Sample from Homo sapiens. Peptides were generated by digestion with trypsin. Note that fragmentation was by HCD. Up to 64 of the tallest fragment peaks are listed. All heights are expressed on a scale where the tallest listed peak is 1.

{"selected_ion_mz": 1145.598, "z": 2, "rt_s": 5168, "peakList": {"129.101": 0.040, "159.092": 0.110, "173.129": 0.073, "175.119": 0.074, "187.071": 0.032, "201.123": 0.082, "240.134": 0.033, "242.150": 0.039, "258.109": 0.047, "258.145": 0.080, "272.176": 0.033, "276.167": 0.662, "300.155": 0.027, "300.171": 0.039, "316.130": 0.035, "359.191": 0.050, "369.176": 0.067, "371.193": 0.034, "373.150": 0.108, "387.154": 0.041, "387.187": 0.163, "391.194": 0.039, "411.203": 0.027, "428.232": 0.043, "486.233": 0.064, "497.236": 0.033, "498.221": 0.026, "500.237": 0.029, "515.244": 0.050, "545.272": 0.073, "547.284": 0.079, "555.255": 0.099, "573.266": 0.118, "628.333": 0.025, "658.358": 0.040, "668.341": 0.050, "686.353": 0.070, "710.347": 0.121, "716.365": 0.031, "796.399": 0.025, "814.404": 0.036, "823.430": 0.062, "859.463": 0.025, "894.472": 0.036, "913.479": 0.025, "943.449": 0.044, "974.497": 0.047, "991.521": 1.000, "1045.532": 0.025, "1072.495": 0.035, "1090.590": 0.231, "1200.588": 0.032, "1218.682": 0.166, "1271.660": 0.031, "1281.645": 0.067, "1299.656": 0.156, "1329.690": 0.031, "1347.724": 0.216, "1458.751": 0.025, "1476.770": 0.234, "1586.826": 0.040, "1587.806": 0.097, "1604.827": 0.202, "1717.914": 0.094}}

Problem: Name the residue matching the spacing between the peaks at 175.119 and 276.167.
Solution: The gap equals 101.048 and corresponds to threonine (T), which has a residue mass of 101.048.

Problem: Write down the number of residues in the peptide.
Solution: 20 residues in total.

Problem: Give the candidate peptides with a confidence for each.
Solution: SLGQ[Deamidated]WLQEEKVPAIYGVDTR - 0.99

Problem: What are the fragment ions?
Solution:
175.119 → y1 +R
276.167 → y2 +T
391.194 → y3 +D
547.284 → y5 +GV
710.347 → y6 +Y
823.430 → y7 +I
894.472 → y8 +A
991.521 → y9 +P
1090.590 → y10 +V
1218.682 → y11 +K
1347.724 → y12 +E
1476.770 → y13 +E
1604.827 → y14 +Q
1717.914 → y15 +L
859.463 → y15++
1045.532 → y18++ +GQ[Deamidated]W
201.123 → b2 +SL
258.145 → b3 +G
387.187 → b4 +Q[Deamidated]
573.266 → b5 +W
686.353 → b6 +L
814.404 → b7 +Q
943.449 → b8 +E
1072.495 → b9 +E
1200.588 → b10 +K
1299.656 → b11 +V
974.497 → y9-NH3
1458.751 → y13-H2O
1586.826 → y14-H2O
1587.806 → y14-NH3
240.134 → b3-H2O
369.176 → b4-H2O
555.255 → b5-H2O
668.341 → b6-H2O
796.399 → b7-H2O
1281.645 → b11-H2O
173.129 → a2
359.191 → a4
545.272 → a5
658.358 → a6
1271.660 → a11
187.071 → internal-GQ[Deamidated]
242.150 → internal-LQ
258.109 → internal-QE
272.176 → internal-WL-CO
300.155 → internal-LGQ[Deamidated]
300.171 → internal-WL
316.130 → internal-Q[Deamidated]W
371.193 → internal-LQE
373.150 → internal-GQ[Deamidated]W
387.154 → internal-QEE
428.232 → internal-WLQ
486.233 → internal-LGQ[Deamidated]W
500.237 → internal-LQEE
515.244 → internal-QEEK
159.092 → imm(W)

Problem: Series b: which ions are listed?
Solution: b2, b3, b4, b5, b6, b7, b8, b9, b10 and b11.

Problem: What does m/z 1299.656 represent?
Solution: The signal at m/z 1299.656 is annotated b11: the first 11 residues (SLGQWLQEEKV), charge 1+.